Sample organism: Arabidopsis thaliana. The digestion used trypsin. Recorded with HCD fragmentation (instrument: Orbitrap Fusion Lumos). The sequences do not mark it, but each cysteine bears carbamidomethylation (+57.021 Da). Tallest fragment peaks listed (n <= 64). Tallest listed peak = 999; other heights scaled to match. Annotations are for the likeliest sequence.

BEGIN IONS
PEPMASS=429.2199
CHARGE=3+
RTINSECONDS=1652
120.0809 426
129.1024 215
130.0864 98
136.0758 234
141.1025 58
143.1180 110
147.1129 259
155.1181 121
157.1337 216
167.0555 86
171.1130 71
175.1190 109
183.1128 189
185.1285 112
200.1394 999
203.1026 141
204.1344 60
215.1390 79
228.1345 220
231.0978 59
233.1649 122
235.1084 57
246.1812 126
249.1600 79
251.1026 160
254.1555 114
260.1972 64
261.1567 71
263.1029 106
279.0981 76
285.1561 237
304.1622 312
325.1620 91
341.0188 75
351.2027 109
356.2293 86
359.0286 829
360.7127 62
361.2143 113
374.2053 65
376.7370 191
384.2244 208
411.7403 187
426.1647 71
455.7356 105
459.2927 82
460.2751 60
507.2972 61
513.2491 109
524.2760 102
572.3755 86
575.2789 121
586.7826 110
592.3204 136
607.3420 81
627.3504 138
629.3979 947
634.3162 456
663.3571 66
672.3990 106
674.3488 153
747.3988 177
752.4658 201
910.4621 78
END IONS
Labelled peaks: 634.3162 -> y_5; 120.0809 -> imm(F); 304.1622 -> y_2; 136.0758 -> imm(Y); 747.3988 -> y_6; 233.1649 -> a_2; 586.7826 -> y_9++; 513.2491 -> y_8++; 175.1190 -> y_1; 455.7356 -> y_7++; 910.4621 -> y_7; 261.1567 -> b_2; 426.1647 -> internal FDY; 374.2053 -> y_6++
Proposed sequence: LFDYISKDER
ID confidence: 0.99
Other candidates: none found
PTMs: none
Calculated mass: 1284.6350 Da
Error: +2.2 ppm
Intensity explained: 23%
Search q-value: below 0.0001
Source protein: Indole glucosinolate O-methyltransferase 5 (IGMT5, Q9SRD4)
Position in protein: 165-174
Species: Arabidopsis thaliana
Residues whose order the peaks leave open: S6-D8
Another precursor seems to contribute: NLGLNVVK, charge 2, m/z 428.77; its peaks: 147.1129 -> y_1; 228.1345 -> b_2; 246.1812 -> y_2; 285.1561 -> b_3; 459.2927 -> y_4; 572.3755 -> y_5; 629.3979 -> y_6